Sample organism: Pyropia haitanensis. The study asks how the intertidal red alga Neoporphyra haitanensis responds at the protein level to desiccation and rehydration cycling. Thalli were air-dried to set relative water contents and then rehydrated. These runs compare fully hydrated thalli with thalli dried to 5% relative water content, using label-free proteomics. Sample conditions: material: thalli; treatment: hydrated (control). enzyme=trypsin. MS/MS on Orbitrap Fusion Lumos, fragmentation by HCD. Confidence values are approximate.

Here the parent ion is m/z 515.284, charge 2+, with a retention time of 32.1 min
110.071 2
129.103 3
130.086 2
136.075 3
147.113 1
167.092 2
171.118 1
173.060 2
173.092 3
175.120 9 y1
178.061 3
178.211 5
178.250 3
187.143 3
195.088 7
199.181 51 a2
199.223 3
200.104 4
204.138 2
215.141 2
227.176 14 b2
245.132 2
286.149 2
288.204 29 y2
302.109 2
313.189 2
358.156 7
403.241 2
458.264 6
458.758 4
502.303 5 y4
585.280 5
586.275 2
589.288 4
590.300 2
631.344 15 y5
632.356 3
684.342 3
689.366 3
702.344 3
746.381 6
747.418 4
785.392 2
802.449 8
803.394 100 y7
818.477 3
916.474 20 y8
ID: LLGDEVDLR
Probability correct: 99%
PTMs: none
Chemical formula: C44H76N12O16
Explained intensity: 66%
Bonds covered: 6 of 8
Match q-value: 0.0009
Protein match: Uncharacterized protein (I4F81_003668, A0ACC3BTQ0)